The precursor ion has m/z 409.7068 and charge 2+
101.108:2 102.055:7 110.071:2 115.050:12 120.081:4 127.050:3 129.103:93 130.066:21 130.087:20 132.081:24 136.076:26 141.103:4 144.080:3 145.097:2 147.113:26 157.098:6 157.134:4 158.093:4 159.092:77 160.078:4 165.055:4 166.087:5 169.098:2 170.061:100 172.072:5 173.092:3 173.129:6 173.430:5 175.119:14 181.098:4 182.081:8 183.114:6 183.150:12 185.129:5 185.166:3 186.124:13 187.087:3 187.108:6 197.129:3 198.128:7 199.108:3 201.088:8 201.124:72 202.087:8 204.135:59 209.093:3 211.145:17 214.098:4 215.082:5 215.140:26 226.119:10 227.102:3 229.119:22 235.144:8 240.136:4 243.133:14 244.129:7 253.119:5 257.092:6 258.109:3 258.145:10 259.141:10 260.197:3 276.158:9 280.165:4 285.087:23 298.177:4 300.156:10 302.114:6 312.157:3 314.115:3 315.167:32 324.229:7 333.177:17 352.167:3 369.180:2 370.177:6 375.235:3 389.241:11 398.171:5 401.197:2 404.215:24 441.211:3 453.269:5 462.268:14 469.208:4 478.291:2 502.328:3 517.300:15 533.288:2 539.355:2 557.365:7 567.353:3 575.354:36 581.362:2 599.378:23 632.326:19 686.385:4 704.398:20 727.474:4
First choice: WDLAEGK
How sure: 0.99
Modifications: none | Error: +2.5 ppm | Share of listed intensity explained: 36% | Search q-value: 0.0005 | Termini: one end was not made by the enzyme | Stretches of unproven order: none
Assignments: 101.108 is K immonium | 102.055 is E immonium | 129.103 is y1-H2O | 130.087 is y1-NH3 | 147.113 is y1 | 159.092 is W immonium | 186.124 is y2-H2O | 187.108 is y2-NH3 | 204.135 is y2 | 258.109 is AEG internal | 300.156 is DLA internal | 302.114 is b2 | 315.167 is y3-H2O | 333.177 is y3 | 401.197 is precursor-NH3²⁺ | 404.215 is y4 | 517.300 is y5 | 632.326 is y6

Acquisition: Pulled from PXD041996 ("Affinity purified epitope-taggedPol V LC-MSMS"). Species: Arabidopsis thaliana. Conditions of this sample: strain: T87 cell line; material: cultured cells; genotype: stably expressing 3xFLAG-10xHis-NRPE1 and GFP; extract: anti-FLAG affinity purified Pol V complex; medium: JPL3 medium. Peptides were produced with trypsin as the protease. Acquired on Q Exactive with HCD.